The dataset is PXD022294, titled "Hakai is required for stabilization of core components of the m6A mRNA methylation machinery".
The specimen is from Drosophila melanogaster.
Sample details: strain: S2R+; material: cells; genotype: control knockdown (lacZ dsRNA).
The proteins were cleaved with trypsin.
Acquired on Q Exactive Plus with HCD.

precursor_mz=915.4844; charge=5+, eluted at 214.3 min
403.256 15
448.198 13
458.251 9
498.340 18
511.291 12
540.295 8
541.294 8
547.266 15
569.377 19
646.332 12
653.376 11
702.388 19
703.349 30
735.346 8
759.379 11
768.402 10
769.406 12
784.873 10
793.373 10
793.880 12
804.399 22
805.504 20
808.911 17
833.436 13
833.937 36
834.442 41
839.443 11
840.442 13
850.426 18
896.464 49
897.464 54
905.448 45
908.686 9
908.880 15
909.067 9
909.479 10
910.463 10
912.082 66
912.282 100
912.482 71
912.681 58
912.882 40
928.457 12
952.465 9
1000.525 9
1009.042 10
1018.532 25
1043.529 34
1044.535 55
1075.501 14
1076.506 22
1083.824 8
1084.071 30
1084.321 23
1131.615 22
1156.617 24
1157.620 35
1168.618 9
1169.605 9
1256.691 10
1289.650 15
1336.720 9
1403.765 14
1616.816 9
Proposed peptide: QISAAQINKLEELWKENIEATFQDLEKPGIDSEPAHVLLR [about even]
Observed mass: 4572.386 Da
Peak assignments:
912.282 → precursor-NH3⁵⁺ iso1
912.482 → precursor-NH3⁵⁺ iso2
912.082 → precursor-NH3⁵⁺
912.681 → precursor-NH3⁵⁺ iso3
805.504 → y7
702.388 → y13²⁺
403.256 → y7²⁺
1403.765 → y13
511.291 → y9²⁺
1009.042 → y18²⁺
1169.605 → y30³⁺
1000.525 → y18-NH3²⁺
1168.618 → y21²⁺